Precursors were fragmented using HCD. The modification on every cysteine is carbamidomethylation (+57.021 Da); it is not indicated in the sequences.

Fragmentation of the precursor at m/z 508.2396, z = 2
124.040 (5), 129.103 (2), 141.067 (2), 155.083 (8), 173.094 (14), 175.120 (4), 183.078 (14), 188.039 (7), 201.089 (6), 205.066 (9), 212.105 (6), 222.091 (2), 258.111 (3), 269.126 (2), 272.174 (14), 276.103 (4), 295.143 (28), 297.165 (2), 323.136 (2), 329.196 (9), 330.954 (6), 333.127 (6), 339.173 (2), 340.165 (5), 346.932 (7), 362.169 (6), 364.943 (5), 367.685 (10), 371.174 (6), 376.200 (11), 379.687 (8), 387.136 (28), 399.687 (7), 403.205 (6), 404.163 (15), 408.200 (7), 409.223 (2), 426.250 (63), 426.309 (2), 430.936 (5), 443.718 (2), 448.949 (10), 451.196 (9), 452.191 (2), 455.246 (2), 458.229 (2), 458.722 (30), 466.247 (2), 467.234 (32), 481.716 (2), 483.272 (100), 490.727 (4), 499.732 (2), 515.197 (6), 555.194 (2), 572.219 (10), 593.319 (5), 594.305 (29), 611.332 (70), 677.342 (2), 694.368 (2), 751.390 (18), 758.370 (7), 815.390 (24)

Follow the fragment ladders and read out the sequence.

At charge 2+, a precursor m/z of 508.2396 gives a neutral mass of 1014.465 Da.

y series (read from the C-terminus; start 19.018, water plus a proton):
y1 175.120: +156.102 = R
y2 272.174: +97.054 = P
y3 329.196: +57.022 = G
y4 426.250: +97.054 = P
y5 483.272: +57.022 = G
y6 611.332: +128.060 = Q
y7 758.370: +147.038 = M(+15.99)
y8 815.390: +57.020 = G
The gap from the last y ion to the whole peptide (MH+) is 200.08, which corresponds to perhaps A + E (order unknown)

b ions read from the N-terminal end; the starting point is a proton (1.007):
b2 201.089: +200.082 = perhaps A + E (order unknown)
b3 258.111: +57.022 = G

Result: (200.082 Da)GM(ox)QGPGPR, incomplete where a mass is shown.

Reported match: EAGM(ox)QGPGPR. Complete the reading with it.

EA accounts for the 200.082 gap (calc. 200.080).
The whole peptide comes to 1014.455 Da, against 1014.465 measured.

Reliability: 99%
Ion assignments:
175.120 y1
272.174 y2
329.196 y3
426.250 y4
483.272 y5
611.332 y6
758.370 y7
379.687 y7 2+
815.390 y8
408.200 y8 2+
443.718 y9 2+
201.089 b2
258.111 b3
409.223 y4-NH3
466.247 y5-NH3
594.305 y6-NH3
694.368 y7-CH4SO
371.174 y7-NH3 2+
751.390 y8-CH4SO
376.200 y8-CH4SO 2+
399.687 y8-NH3 2+
183.078 b2-H2O
387.136 b4-H2O
515.197 b5-H2O
572.219 b6-H2O
173.094 a2
155.083 int GP
205.066 int GM(ox)
212.105 int GPG
276.103 int M(ox)Q
333.127 int GM(ox)Q
340.165 int QGPG
404.163 int AGM(ox)Q